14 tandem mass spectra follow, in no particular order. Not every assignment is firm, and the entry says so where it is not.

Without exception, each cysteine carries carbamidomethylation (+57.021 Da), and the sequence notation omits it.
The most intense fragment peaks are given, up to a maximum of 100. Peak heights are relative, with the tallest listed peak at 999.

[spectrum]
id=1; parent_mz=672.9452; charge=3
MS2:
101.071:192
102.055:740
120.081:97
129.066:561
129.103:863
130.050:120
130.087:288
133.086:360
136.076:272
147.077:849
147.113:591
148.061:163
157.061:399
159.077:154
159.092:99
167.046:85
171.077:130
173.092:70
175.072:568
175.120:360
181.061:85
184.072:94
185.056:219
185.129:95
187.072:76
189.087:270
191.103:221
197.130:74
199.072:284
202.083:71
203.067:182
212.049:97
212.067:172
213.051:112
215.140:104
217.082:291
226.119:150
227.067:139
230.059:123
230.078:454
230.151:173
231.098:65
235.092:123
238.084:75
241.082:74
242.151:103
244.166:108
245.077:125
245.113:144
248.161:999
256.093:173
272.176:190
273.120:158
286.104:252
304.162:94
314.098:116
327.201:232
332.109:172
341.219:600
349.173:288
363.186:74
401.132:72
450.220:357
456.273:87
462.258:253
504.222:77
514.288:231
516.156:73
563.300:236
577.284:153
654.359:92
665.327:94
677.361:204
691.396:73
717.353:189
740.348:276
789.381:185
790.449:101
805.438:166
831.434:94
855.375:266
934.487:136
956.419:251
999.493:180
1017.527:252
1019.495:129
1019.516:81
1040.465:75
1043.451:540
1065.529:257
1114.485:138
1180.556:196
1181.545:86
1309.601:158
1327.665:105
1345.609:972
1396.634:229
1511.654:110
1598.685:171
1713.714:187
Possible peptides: {"SSEDSDSEDMENKISDTK": "almost certain"}
Mods: none; Residues whose order the peaks leave open: none
Ion assignments: immonium E (102.055), y1-H2O (129.103), y1-NH3 (130.087), a2 (147.077), y1 (147.113), b2-H2O (157.061), y3-H2O++ (173.092), b2 (175.072), y2-H2O (230.151), y2 (248.161), b3-H2O (286.104), int SED-H2O (314.098), int SED (332.109), y3 (363.186), b4-H2O (401.132), y4 (450.220), y5 (563.300), y6 (691.396), y7 (805.438), y8 (934.487), y9 (1065.529), y10 (1180.556), y11 (1309.601), y12 (1396.634), y13 (1511.654), y14 (1598.685), y15 (1713.714)

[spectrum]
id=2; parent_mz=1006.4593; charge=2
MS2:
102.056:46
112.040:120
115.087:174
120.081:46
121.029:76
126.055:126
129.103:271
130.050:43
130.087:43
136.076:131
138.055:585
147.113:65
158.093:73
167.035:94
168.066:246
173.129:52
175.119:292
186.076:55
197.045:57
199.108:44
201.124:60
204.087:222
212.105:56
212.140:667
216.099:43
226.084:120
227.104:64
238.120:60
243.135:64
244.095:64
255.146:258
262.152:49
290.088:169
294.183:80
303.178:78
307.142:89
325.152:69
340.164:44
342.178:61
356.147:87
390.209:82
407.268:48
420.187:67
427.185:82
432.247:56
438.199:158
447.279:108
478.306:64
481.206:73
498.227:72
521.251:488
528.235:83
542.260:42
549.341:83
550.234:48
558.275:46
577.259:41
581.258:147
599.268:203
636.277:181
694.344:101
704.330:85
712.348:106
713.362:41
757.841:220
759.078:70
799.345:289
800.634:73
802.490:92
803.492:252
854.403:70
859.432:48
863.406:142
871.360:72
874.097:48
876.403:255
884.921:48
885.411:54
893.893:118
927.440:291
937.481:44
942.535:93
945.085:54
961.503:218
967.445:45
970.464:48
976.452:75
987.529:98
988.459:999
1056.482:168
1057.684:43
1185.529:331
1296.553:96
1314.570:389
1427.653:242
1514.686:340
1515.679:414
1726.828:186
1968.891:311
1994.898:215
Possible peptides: {"EPAEADITELCRDMFSK": "highly likely"}
Mods: only the fixed ones; Residues whose order the peaks leave open: E1-P2, A3-E4, D6-T8, L10-S16
Ion assignments: a1 (102.056), immonium F (120.081), y1-H2O (129.103), y1-NH3 (130.087), y1 (147.113), a2 (199.108), b2 (227.104), b4 (427.185), b5 (498.227), y12++ (757.841), y8 (1056.482), y9 (1185.529), y12 (1514.686), y12 M+1 (1515.679)

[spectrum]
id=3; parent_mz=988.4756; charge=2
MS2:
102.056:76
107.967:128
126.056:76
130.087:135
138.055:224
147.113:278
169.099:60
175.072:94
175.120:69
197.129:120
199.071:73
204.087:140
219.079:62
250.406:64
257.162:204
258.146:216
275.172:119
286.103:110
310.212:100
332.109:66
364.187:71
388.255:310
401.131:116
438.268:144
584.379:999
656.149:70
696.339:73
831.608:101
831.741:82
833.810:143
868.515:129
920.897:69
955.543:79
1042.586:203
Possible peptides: {"SSEDATDDISSGNIPVLQK": "highly likely"}
Mods: none; Residues whose order the peaks leave open: E3-I9, G12-I14, P15-V16
Ion assignments: immonium E (102.056), y1-NH3 (130.087), y1 (147.113), b2 (175.072), int PV (197.129), y2-H2O (257.162), y2-NH3 (258.146), y2 (275.172), b3-H2O (286.103), int IPV (310.212), int SED (332.109), y3 (388.255), b4-H2O (401.131), int PVLQ (438.268), y5 (584.379), y8 (868.515), y9 (955.543), y10 (1042.586)

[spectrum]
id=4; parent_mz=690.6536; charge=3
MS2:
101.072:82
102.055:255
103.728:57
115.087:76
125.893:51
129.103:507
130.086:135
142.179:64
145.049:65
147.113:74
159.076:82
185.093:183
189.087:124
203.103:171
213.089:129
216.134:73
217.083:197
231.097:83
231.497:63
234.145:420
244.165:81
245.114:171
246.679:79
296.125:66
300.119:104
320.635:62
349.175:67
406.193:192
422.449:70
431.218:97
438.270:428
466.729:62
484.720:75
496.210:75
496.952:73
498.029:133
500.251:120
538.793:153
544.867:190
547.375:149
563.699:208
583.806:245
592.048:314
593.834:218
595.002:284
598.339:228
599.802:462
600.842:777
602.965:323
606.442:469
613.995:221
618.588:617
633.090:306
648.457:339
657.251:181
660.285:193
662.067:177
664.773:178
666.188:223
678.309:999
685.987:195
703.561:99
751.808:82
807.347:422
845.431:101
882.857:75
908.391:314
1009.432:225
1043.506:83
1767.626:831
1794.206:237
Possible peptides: {"KKEESTAASETTEGSQGDSK": "almost certain"}
Mods: none; Residues whose order the peaks leave open: E3-A8, G14-Q16
Ion assignments: immonium Q (101.072), immonium E (102.055), b2++ (129.103), y1-NH3 (130.086), y1 (147.113), y2-H2O (216.134), y2 (234.145), y3 (349.175), y4 (406.193), b9++ (466.729), y10-H2O++ (496.210), y7-H2O (660.285), y7 (678.309), y8 (807.347), b8 (845.431), y9 (908.391), y10 (1009.432), b10-H2O (1043.506)

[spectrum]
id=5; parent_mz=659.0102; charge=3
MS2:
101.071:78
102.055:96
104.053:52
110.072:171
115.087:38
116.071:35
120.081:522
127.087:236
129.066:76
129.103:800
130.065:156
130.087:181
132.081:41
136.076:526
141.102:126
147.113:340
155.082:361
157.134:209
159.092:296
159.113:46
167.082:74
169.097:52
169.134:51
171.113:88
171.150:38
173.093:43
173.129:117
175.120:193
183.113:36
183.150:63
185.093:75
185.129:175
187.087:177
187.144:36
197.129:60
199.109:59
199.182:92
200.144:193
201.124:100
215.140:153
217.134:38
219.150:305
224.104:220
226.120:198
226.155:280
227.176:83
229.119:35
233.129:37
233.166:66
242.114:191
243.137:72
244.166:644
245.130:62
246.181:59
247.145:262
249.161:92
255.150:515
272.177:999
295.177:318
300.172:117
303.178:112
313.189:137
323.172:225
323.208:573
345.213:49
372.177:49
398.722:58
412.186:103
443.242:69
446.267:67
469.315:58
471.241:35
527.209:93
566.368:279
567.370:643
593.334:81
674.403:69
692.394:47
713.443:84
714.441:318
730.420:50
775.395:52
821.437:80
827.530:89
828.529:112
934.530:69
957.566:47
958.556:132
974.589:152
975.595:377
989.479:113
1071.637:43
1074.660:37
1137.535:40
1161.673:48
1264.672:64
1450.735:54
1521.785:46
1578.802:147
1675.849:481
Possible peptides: {"WIPGAADDSKLEVFTTPK": "almost certain"}
Mods: none; Residues whose order the peaks leave open: W1-I2, A6-D7, D8-K10
Ion assignments: immonium E (102.055), immonium F (120.081), y1-H2O (129.103), y1-NH3 (130.087), y1 (147.113), immonium W (159.092), int PGA (226.120), y2-H2O (226.155), y2 (244.166), a2 (272.177), b2 (300.172), y3 (345.213), int PGAAD (412.186), y4 (446.267), int PGAADD (527.209), y5 (593.334), y6 (692.394), y7 (821.437), y8 (934.530), b11-NH3 (1137.535), y11 (1264.672), y13 (1450.735), y14 (1521.785), y15 (1578.802), y16 (1675.849)

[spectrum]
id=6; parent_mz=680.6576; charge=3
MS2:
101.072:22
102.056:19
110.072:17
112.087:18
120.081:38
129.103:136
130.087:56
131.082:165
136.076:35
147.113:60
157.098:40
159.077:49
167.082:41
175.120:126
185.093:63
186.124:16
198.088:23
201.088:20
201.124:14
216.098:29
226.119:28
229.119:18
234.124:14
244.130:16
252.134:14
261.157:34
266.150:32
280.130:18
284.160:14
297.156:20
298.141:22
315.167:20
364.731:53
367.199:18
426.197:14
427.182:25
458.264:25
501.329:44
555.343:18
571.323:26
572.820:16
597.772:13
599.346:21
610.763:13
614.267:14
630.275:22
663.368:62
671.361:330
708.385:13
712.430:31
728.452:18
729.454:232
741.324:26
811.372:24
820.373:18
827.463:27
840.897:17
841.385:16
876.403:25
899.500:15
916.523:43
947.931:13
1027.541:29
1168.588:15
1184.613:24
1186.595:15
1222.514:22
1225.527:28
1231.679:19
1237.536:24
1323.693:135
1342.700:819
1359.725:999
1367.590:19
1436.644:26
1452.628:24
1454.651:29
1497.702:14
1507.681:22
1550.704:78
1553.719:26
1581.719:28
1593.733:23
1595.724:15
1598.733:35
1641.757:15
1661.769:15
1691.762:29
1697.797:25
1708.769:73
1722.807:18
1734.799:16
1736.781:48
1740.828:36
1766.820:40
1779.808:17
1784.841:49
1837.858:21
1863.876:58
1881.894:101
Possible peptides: {"FSFPSGENEMVIMRPGNK": "highly likely"}
Mods: none; Residues whose order the peaks leave open: F1-V11, I12-M13, R14-P15
Ion assignments: immonium E (102.056), immonium R-NH3 (112.087), immonium F (120.081), y1-H2O (129.103), y1-NH3 (130.087), y2++ (131.082), y1 (147.113), y2-NH3 (244.130), y2 (261.157), y5 (571.323), b11 (1225.527), b13-NH3 (1452.628), y15-NH3 (1641.757), b15 (1722.807), b16 (1779.808)

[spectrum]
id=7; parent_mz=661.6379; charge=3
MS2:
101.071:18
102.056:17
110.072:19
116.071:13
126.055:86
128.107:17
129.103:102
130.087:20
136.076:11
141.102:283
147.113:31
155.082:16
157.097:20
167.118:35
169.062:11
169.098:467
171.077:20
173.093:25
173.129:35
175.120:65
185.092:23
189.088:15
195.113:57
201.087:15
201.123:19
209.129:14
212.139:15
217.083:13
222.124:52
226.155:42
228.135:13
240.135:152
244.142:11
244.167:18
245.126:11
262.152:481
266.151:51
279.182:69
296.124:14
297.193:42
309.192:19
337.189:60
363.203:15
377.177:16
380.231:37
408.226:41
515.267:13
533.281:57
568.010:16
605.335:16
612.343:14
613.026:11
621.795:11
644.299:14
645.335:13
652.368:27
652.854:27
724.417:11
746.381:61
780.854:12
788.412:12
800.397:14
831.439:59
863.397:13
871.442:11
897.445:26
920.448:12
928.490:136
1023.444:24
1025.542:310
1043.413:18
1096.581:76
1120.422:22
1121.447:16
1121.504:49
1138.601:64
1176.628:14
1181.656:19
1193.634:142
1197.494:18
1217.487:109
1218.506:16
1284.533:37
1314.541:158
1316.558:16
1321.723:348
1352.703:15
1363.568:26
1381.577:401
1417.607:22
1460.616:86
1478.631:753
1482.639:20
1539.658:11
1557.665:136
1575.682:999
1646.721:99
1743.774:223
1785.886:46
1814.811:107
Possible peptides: {"APAPAPPPSGSTSCGDRDSR": "almost certain"}
Mods: only the fixed ones; Residues whose order the peaks leave open: A1-P2, G10-D16
Ion assignments: a2 (141.102), int PS-CO (157.097), int PP-CO (167.118), b2 (169.098), int ST-H2O (171.077), y1 (175.120), int PS (185.092), int ST (189.088), int PP (195.113), a3 (212.139), b3-H2O (222.124), b3 (240.135), y2-H2O (244.142), y2-NH3 (245.126), y2 (262.152), int PAP (266.151), a4 (309.192), b4 (337.189), int PAPP (363.203), y3 (377.177), a5 (380.231), b5 (408.226), y4-H2O (515.267), y4 (533.281), y11 (1197.494), y12 (1284.533), y13-H2O (1363.568), y13 (1381.577), y14-H2O (1460.616), y14 (1478.631), y15-H2O (1557.665), y15 (1575.682), y16 (1646.721), y17 (1743.774), y18 (1814.811)

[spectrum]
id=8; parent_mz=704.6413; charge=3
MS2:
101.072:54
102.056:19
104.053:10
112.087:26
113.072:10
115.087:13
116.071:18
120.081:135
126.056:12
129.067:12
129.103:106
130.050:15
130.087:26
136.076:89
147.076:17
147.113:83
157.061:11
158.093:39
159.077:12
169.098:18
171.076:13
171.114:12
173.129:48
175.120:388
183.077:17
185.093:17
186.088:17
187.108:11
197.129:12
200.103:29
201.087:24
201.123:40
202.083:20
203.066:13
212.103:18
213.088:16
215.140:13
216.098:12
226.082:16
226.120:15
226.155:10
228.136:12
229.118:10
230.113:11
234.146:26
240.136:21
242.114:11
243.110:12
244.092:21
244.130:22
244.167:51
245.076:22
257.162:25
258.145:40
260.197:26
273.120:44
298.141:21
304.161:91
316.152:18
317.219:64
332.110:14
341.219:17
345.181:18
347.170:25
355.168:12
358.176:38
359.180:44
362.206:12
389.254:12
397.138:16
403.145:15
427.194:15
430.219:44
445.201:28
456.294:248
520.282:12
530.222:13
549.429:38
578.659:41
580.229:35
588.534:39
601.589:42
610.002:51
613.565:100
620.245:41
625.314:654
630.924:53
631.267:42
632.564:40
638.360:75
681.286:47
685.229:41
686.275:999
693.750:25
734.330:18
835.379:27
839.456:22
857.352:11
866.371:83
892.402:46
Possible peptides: {"ISDEANSNFNQGTENEQSK": "highly likely"}
Mods: none; Residues whose order the peaks leave open: I1-S2, A5-Q11, E14-E16
Ion assignments: immonium Q (101.072), immonium E (102.056), immonium F (120.081), y1-H2O (129.103), y1-NH3 (130.087), y1 (147.113), a2 (173.129), b2 (201.123), y2 (234.146), b3-H2O (298.141), b3 (316.152), y3-NH3 (345.181), y3 (362.206), b4 (445.201), y6 (734.330), y7 (835.379), y8 (892.402)

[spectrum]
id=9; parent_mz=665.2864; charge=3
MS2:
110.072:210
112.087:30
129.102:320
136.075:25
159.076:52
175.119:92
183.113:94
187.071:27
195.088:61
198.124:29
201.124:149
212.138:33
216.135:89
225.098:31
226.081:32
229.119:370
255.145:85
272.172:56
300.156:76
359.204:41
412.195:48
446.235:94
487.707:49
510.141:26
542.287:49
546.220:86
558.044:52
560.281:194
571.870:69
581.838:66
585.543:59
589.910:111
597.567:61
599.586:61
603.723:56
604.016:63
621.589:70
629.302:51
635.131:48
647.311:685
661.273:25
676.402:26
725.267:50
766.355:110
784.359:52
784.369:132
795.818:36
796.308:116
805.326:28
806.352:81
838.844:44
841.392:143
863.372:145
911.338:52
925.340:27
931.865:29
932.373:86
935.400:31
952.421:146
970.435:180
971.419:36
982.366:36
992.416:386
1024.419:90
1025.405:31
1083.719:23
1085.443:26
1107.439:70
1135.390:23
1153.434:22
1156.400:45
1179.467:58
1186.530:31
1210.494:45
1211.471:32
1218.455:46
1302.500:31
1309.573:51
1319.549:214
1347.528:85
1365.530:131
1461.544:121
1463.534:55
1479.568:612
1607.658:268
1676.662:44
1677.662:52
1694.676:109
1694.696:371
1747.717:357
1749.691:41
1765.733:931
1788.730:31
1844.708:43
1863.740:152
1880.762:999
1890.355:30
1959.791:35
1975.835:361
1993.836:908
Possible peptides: {"EVARNNM[+15.9949]GNDTNEEQEK": "about even"}
Ion assignments: immonium R-NH3 (112.087), y1-H2O (129.102), a2 (201.124), b2 (229.119), b3 (300.156), y8-H2O++ (487.707), b14++ (795.818), y14-H2O++ (838.844), y8 (992.416), y14-H2O (1676.662), y14-NH3 (1677.662), y14 (1694.696), y15-H2O (1747.717), y15 (1765.733), precursor (1993.836)

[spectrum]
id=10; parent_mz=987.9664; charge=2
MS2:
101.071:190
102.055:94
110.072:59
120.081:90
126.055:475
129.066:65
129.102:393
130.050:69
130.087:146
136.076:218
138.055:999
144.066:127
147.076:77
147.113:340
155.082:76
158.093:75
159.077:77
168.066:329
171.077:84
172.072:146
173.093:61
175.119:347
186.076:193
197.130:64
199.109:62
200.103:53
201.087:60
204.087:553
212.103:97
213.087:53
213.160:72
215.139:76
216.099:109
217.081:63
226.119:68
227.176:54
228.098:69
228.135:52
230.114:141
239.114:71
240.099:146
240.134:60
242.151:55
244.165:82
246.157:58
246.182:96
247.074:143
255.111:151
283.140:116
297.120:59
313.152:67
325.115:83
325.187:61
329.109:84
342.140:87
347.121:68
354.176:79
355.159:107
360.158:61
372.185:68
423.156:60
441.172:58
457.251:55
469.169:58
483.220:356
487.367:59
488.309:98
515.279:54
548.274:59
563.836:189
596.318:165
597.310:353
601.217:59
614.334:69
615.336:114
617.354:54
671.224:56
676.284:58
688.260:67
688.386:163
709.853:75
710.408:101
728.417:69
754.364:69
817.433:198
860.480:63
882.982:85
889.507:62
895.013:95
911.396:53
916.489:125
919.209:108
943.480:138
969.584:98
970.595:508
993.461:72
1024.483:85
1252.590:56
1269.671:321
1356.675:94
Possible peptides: {"NGTSGSDSPGQAVEAEEIVK": "almost certain"}
Mods: none; Residues whose order the peaks leave open: N1-G2, T3-S4, G5-S8, P9-A12, E17-I18
Ion assignments: immonium Q (101.071), immonium E (102.055), y1-H2O (129.102), y1-NH3 (130.087), y1 (147.113), b2 (172.072), y2 (246.182), b3-H2O (255.111), b4-H2O (342.140), b4 (360.158), y4 (488.309), b7-H2O (601.217), y5 (617.354), b8-H2O (688.260), y6 (688.386), y7 (817.433), y8 (916.489), y12 (1269.671)

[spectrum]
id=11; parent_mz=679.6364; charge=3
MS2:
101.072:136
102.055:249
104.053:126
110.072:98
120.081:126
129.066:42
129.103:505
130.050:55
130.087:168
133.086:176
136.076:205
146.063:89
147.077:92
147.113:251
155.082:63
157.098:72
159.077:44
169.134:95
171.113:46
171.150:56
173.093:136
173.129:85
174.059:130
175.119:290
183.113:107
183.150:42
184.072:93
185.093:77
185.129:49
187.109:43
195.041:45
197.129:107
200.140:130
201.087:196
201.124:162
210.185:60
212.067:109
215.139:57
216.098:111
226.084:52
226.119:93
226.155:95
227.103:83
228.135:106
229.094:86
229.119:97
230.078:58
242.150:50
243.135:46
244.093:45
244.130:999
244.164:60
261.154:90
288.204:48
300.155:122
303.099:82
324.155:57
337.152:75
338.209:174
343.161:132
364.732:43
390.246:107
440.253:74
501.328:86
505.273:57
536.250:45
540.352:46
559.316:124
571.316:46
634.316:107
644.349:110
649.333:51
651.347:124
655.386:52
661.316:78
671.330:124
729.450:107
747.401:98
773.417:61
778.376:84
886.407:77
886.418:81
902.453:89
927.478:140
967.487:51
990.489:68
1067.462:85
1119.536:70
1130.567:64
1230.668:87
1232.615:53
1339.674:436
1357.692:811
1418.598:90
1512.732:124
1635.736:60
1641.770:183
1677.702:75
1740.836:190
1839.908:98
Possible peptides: {"NNSNTCNIENELEDSRK": "highly likely"}
Mods: only the fixed ones; Residues whose order the peaks leave open: S3-N7, N10-E11, S15-R16
Ion assignments: immonium E (102.055), y1-H2O (129.103), y1-NH3 (130.087), y1 (147.113), b2-NH3 (212.067), b2 (229.094), y3 (390.246), y4 (505.273), y5 (634.316), y6 (747.401), y8 (990.489), y9 (1119.536), y10 (1232.615)

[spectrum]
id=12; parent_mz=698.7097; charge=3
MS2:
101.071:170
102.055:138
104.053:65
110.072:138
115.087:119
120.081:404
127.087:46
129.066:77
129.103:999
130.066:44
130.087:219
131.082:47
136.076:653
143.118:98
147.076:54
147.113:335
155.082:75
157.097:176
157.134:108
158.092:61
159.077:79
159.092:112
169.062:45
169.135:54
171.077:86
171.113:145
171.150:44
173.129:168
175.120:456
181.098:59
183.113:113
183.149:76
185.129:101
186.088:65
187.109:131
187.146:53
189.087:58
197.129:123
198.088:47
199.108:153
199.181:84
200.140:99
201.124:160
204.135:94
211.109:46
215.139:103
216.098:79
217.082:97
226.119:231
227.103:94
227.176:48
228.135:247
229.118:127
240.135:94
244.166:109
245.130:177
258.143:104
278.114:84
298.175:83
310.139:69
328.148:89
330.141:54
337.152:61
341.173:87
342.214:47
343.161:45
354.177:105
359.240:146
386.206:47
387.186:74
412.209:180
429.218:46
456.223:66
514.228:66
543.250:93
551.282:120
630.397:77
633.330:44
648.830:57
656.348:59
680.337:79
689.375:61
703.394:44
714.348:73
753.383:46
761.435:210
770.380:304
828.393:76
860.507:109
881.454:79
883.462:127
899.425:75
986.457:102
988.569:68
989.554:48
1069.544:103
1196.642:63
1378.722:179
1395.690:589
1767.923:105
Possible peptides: {"TPVMVQPGAPQQVMTQIIR": "highly likely"}
Mods: none; Residues whose order the peaks leave open: T1-P2, V5-Q6, P7-A9, P10-Q11, T15-I18
Ion assignments: immonium Q (101.071), immonium M (104.053), y1-NH3 (158.092), a2 (171.113), y1 (175.120), b2-H2O (181.098), b2 (199.108), b3 (298.175), b4 (429.218), y5 (630.397), b6 (656.348), y6 (761.435), y7 (860.507), b9 (881.454), y8 (988.569), y10-NH3 (1196.642)

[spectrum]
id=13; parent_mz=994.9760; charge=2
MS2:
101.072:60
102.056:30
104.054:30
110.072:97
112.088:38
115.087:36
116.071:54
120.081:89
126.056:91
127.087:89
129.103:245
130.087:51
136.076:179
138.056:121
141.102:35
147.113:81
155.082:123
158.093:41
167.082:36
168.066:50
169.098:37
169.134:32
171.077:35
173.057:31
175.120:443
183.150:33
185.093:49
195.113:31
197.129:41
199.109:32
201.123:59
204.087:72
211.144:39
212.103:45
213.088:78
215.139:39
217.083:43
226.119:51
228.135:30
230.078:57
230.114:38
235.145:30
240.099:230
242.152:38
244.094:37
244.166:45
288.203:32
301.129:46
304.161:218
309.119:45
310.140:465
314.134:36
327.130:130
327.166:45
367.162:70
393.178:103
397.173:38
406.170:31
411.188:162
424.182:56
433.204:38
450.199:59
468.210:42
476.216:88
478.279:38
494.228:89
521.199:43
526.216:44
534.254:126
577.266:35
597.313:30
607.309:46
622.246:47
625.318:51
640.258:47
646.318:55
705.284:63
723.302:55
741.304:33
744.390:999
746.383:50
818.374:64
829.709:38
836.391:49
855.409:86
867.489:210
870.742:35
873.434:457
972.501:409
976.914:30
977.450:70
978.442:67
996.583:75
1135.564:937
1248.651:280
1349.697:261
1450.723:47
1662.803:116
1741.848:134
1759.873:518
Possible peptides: {"DGGPPDTTIYVEPITEER": "almost certain"}
Mods: none; Residues whose order the peaks leave open: D1-G2, D6-T7, P13-I14
Ion assignments: immonium E (102.056), immonium R-NH3 (112.088), int GP-CO (127.087), immonium Y (136.076), int GP (155.082), y1-NH3 (158.093), b2 (173.057), y1 (175.120), int PI-CO (183.150), int PD-CO (185.093), int PP (195.113), int TI-H2O (197.129), int PI (211.144), int GGP (212.103), int PD (213.088), int TI (215.139), int DT (217.083), b3 (230.078), y2 (304.161), b4-H2O (309.119), int PPD (310.140), int PDT (314.134), b4 (327.130), int GPPD (367.162), b5-H2O (406.170), int PPDT (411.188), b5 (424.182), y3 (433.204), b6-H2O (521.199), y4 (534.254), b7-H2O (622.246), int PPDTTI (625.318), b7 (640.258), b8-H2O (723.302), b8 (741.304), y6 (744.390), y7 (873.434), y8 (972.501), y9 (1135.564), y10 (1248.651), y11 (1349.697), y15-H2O (1741.848), y15 (1759.873)

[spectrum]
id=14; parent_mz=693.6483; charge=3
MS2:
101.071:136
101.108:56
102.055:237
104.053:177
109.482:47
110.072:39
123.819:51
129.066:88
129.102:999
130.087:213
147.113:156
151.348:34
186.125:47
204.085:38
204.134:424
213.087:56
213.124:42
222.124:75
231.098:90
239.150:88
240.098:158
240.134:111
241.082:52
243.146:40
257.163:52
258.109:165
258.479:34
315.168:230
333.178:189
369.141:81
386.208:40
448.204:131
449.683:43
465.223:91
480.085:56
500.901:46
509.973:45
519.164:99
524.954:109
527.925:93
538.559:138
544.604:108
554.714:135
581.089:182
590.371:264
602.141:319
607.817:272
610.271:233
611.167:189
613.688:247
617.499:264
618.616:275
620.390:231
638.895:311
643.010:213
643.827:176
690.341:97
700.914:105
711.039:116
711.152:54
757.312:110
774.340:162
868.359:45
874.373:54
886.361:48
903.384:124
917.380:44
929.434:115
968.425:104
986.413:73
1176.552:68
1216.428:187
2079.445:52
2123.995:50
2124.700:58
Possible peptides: {"KQEEQMETEQQNKDEGK": "almost certain"}
Mods: none; Residues whose order the peaks leave open: K1-Q2, E4-M6, T8-Q11, N12-K13
Ion assignments: immonium Q (101.071), a1 (101.108), immonium E (102.055), immonium M (104.053), y1-H2O (129.102), y1-NH3 (130.087), y1 (147.113), y2-H2O (186.125), y2 (204.134), b2-H2O (239.150), b2-NH3 (240.134), b2 (257.163), y3-H2O (315.168), y3 (333.178), b3 (386.208), y4 (448.204), y8-NH3++ (465.223), y6 (690.341), b6-NH3 (757.312), b6 (774.340), b7-NH3 (886.361), b7 (903.384), y8-NH3 (929.434), b8-H2O (986.413), y10 (1176.552)

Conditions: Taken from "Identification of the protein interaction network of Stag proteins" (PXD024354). The biological source of the sample is Homo sapiens. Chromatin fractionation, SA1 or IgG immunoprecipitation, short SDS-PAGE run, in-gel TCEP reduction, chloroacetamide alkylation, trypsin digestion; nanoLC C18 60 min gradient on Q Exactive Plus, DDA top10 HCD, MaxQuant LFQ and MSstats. Enzymatic digestion was performed using trypsin. Where isotope peaks gave a fragment's charge, it was converted to its singly charged m/z.